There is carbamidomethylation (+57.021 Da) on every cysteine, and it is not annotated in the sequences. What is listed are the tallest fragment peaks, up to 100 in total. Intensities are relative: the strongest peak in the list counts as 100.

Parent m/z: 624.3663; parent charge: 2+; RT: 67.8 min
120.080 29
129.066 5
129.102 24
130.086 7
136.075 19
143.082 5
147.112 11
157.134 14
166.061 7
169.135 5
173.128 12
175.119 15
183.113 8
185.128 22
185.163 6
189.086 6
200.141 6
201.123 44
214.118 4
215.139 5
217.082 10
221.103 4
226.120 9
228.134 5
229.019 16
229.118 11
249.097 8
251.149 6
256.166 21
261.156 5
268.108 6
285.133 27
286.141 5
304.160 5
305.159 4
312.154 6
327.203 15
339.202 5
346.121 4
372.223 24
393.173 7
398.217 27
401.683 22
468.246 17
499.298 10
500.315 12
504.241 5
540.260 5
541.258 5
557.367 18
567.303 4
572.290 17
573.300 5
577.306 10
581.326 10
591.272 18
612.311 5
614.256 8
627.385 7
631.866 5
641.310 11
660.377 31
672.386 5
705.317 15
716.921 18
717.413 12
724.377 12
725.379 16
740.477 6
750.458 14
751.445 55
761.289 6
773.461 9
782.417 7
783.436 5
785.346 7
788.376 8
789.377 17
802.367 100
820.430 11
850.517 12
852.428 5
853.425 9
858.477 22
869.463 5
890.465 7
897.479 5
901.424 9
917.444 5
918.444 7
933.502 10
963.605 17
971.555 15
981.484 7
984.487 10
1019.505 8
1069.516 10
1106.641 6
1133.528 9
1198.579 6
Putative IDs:
- FHLVPPVSVPR | fairly high
Elemental formula: C60H94N16O13
Monoisotopic mass: 1246.7186 Da
Precursor mass error: -0.5 ppm
Share of listed intensity explained: 15%
Cleavages seen: 4 of 10
Protein: Membrane-associated phosphatidylinositol transfer protein 3 (PITPNM3, Q9BZ71)
Protein positions: 452-462
Neutral mass: 1246.718 Da
Order taken from the database: F1-H2, P5-P10
What each peak is: y1+ (175.119), y7+ (751.445), y8+ (850.517), y9+ (963.605), b2+ (285.133), b3+ (398.217), imm. F (120.080)
Likely also present: YKVPQLEIVPNSAEER/3 at m/z 624.67, with y2+ (304.160), y4+ (504.241), y5+ (591.272), y6+ (705.317), y7+ (802.367), b7+ (858.477), b8+ (971.555)

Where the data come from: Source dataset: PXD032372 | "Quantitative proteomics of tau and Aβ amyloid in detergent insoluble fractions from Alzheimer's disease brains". The material is from Homo sapiens. Sample details: material: frontal cortex; clinical group: Alzheimer's disease. Digestion: trypsin. Instrument: Orbitrap Eclipse; fragmentation: HCD.